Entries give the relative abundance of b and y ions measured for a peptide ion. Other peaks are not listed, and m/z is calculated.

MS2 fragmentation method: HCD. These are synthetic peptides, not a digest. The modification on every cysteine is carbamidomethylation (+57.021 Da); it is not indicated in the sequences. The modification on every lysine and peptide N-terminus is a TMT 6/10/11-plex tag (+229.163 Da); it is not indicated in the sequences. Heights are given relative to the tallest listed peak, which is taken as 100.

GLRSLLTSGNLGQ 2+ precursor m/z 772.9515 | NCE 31
147.076	35	y1
204.098	26	y2
317.182	10	y3
435.292	3	b6(2+)
485.816	7	b7(2+)
488.246	2	y5
529.332	7	b8(2+)
556.377	4	b3
557.843	9	b9(2+)
614.864	100	b10(2+)
643.409	2	b4
671.406	70	b11(2+)
676.326	4	y7
699.917	83	b12(2+)
756.493	3	b5
869.577	8	b6
970.625	4	b7
1057.657	4	b8
1114.678	6	b9
1228.721	22	b10
1341.805	7	b11
1398.827	11	b12

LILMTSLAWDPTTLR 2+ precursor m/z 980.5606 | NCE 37
175.119	12	y1
288.203	2	y2
343.254	32	b1
389.251	1	y3
456.338	27	b2
569.422	21	b3
587.351	100	y5
700.463	13	b4
801.511	8	b5
888.543	6	b6
959.495	3	y8
1001.627	5	b7
1072.664	11	b8
1159.611	3	y10
1260.658	7	y11
1373.770	13	b10
1391.699	7	y12
1504.783	7	y13
1617.867	6	y14

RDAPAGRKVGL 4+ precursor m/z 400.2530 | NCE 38
132.102	12	y1
189.123	11	y2
193.639	22	b1(2+)
251.153	100	b2(2+)
286.671	22	b3(2+)
318.521	8	b7(3+)
335.198	7	b4(2+)
342.892	8	y8(3+)
370.716	16	b5(2+)
386.271	3	b1
399.227	14	b6(2+)
429.790	10	y6(2+)
465.308	44	y7(2+)
477.278	7	b7(2+)
501.298	10	b2
513.835	53	y8(2+)
549.353	24	y9(2+)
572.335	2	b3
606.867	4	y10(2+)
645.450	4	y4
953.548	1	b7

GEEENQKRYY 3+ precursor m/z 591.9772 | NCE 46
182.081	14	y1
287.192	23	b1
345.145	6	y2
416.234	79	b2
501.246	13	y3
545.277	100	b3
550.806	11	y6(2+)
615.327	9	y7(2+)
637.343	21	b7(2+)
674.319	70	b4
679.849	6	y8(2+)
788.362	38	b5
916.421	27	b6
1100.605	5	y6

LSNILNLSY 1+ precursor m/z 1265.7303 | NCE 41
343.254	31	b1
430.286	39	b2
544.329	100	b3
657.413	30	b4
770.497	12	b5
884.540	9	b6

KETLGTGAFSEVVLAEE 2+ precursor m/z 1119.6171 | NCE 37
148.060	2	y1
277.103	1	y2
348.140	1	y3
587.428	4	b1
608.869	48	b8(2+)
682.403	38	b9(2+)
716.471	4	b2
725.919	38	b10(2+)
790.440	100	b11(2+)
817.518	4	b3
839.974	30	b12(2+)
889.509	7	b13(2+)
930.602	5	b4
987.624	3	b5
1088.672	3	b6
1145.693	3	b7
1216.730	8	b8
1363.799	2	b9
1450.831	1	b10
1579.873	3	b11

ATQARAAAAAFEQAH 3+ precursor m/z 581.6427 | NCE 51
156.077	100	y1
227.114	11	y2
301.207	8	b1
379.230	6	b5(2+)
402.255	6	b2
414.748	1	b6(2+)
450.267	5	b7(2+)
485.785	11	b8(2+)
521.304	18	b9(2+)
530.314	10	b3
556.822	7	b10(2+)
601.351	4	b4
630.357	1	b11(2+)
1041.600	2	b9
1112.637	1	b10

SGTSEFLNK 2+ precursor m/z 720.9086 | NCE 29
317.202	47	b1
374.224	17	b2
376.276	71	y1
475.271	56	b3
490.319	65	y2
562.303	17	b4
603.403	48	y3
691.346	99	b5
750.471	100	y4
838.414	56	b6
951.498	59	b7
966.546	63	y6
1065.541	45	b8
1067.593	16	y7
1124.615	69	y8

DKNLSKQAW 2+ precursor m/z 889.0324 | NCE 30
205.097	1	y1
345.197	16	b1
404.193	1	y3
465.295	1	b4(2+)
508.811	1	b5(2+)
687.440	34	b6(2+)
702.455	6	b2
716.937	100	y8(2+)
751.469	77	b7(2+)
761.451	8	y4
786.987	85	b8(2+)
816.498	10	b3
848.483	11	y5
929.582	9	b4
961.567	5	y6
1016.614	5	b5
1075.610	5	y7
1432.868	5	y8

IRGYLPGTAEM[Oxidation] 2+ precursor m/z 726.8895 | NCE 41
166.053	100	y1
295.096	11	y2
343.254	21	b1
366.133	5	y3
416.766	30	b5(2+)
465.292	27	b6(2+)
493.803	82	b7(2+)
499.355	24	b2
544.327	95	b8(2+)
556.377	14	b3
579.845	50	b9(2+)
621.255	11	y6
644.367	20	b10(2+)
719.440	53	b4
832.524	88	b5
929.577	8	b6
986.598	45	b7
1087.646	32	b8
1158.683	14	b9
1287.726	6	b10

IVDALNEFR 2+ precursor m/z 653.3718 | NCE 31
175.119	29	y1
322.187	100	y2
343.254	42	b1
442.323	18	b2
451.230	4	y3
557.350	86	b3
565.273	4	y4
628.387	28	b4
678.357	4	y5
741.471	29	b5
749.394	95	y6
855.514	24	b6
864.421	19	y7
963.489	47	y8
984.556	72	b7
1131.625	15	b8